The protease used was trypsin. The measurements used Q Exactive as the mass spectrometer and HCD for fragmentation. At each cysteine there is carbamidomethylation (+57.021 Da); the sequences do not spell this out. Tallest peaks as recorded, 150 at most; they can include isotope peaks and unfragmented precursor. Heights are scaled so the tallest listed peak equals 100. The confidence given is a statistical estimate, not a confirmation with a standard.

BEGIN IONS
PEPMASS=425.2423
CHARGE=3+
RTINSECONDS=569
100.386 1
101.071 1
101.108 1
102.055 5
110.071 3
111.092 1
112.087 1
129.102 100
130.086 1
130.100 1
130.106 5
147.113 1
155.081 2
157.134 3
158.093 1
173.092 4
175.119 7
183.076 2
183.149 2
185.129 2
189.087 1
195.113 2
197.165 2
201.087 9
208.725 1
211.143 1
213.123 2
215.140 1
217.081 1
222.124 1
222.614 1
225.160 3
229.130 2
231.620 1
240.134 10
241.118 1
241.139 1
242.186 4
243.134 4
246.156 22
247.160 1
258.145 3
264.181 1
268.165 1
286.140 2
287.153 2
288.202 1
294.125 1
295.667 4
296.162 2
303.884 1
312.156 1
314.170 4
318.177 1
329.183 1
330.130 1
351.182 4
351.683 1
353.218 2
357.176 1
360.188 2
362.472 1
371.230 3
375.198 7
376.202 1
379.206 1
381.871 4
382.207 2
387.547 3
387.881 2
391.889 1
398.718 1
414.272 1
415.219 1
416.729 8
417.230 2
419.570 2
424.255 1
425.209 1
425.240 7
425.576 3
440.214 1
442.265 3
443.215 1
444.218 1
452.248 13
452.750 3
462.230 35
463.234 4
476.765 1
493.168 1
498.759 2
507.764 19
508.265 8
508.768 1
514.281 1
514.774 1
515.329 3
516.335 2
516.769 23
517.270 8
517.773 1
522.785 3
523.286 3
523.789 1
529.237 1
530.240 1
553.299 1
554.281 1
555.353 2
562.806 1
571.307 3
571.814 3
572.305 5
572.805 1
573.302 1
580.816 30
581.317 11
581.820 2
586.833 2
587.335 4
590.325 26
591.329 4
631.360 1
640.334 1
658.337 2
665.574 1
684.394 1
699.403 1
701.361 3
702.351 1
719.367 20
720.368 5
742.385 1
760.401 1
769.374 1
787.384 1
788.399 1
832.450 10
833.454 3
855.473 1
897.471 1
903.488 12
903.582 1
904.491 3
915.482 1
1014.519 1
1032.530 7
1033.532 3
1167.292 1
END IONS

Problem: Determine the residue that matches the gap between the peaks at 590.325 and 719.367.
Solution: The interval measures 129.042 and matches glutamate (E), residue mass 129.043.

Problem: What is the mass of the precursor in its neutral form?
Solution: A neutral mass of 1272.705 Da follows from (m/z − 1.00728) × 3.

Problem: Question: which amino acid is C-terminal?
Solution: R, that is, arginine.

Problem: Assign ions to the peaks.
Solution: y1 175.12 | y2 246.16 | y3 375.20 | y4 462.23 | y4^2 231.62 | y5 590.33 | y5^2 295.67 | y6 719.37 | y6^2 360.19 | y7 832.45 | y7^2 416.73 | y8 903.49 | y8^2 452.25 | y9 1032.53 | y9^2 516.77 | y10^2 580.82 | y10^3 387.55 | b2 242.19 | b3 371.23 | b4 442.27 | b5 555.35 | b6 684.39 | y1-17 158.09 | y2-17 229.13 | y4-18 444.22 | y4-18^2 222.61 | y5-17^2 287.15 | y6-18 701.36 | y6-18^2 351.18 | y9-18 1014.52 | y9-18^2 507.76 | b2-17 225.16 | b3-18 353.22 | b4-17^2 213.12 | a4 414.27 | parent-17^3 419.57 | parent^3 425.24 | internal-AL-28 157.13 | internal-EA-28 173.09 | internal-EA-18 183.08 | internal-AL 185.13 | internal-SE-28 189.09 | internal-EA 201.09 | internal-LE-28 215.14 | internal-SE 217.08 | internal-KE-18 240.13 | internal-LE 243.13 | internal-KE 258.15 | internal-EAL-18 296.16 | internal-EAL 314.17 | internal-KEA 329.18 | internal-EALE 443.22 | Imm-K 101.11 | Imm-E 102.06 | Imm-R-17 112.09 | internal-KE-18 M+1 241.14 | y2 M+1 247.16 | y6-18^2 M+1 351.68 | y3 M+1 376.20 | y10^3 M+1 387.88 | y7^2 M+1 417.23 | parent^3 M+1 425.58 | y8^2 M+1 452.75 | y4 M+1 463.23 | y9-18^2 M+1 508.27 | y9-18^2 M+2 508.77 | y9^2 M+1 517.27 | y9^2 M+2 517.77 | y10^2 M+1 581.32 | y10^2 M+2 581.82 | y5 M+1 591.33 | y6 M+1 720.37 | y7 M+1 833.45 | y8 M+1 904.49 | y9 M+1 1033.53

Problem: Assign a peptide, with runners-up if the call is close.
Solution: LKEALEKSEAR
Certainty: 0.99